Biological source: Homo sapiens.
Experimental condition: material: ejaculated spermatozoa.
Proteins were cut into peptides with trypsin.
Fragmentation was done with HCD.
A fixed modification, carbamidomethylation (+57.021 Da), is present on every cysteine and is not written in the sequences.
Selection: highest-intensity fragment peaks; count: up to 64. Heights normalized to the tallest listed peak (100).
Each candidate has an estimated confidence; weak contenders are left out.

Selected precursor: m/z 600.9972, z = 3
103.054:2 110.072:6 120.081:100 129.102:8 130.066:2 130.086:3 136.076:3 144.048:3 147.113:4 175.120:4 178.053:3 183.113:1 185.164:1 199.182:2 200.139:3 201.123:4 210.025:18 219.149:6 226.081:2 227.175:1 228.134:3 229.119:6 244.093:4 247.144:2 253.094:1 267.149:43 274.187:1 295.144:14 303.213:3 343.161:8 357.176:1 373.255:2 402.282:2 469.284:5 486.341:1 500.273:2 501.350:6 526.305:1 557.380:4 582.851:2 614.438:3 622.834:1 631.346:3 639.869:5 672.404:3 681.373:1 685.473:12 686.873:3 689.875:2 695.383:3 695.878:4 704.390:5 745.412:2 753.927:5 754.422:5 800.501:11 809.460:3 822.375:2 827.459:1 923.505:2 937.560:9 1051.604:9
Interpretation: FFVENLNHDAIVVRK
How sure: 0.99
Mods: none
Formula: C83H129N23O22
Mass error: +0.8 ppm
Organism: Homo sapiens
Neutral mass: 1799.970 Da
Stretches of unproven order: none
Labelled peaks: 110.072 = immonium H | 120.081 = immonium F | 129.102 = y1-18 | 130.086 = y1-17 | 147.113 = y1 | 200.139 = int NL-28 | 201.123 = int VE-28 | 219.149 = int FV-28 | 226.081 = int EN-18 | 228.134 = int NL | 229.119 = int VE | 244.093 = int EN | 247.144 = int FV | 253.094 = int HD | 267.149 = a2 | 295.144 = b2 | 303.213 = y2 | 343.161 = int VEN | 357.176 = int ENL | 402.282 = y3 | 469.284 = y8^2 | 501.350 = y4 | 526.305 = y9^2 | 582.851 = y10^2 | 614.438 = y5 | 639.869 = y11^2 | 685.473 = y6 | 695.383 = y12-18^2 | 695.878 = y12-17^2 | 704.390 = y12^2 | 745.412 = y13-17^2 | 753.927 = y13^2 | 754.422 = y13^2 iso1 | 800.501 = y7 | 827.459 = y14^2 | 937.560 = y8 | 1051.604 = y9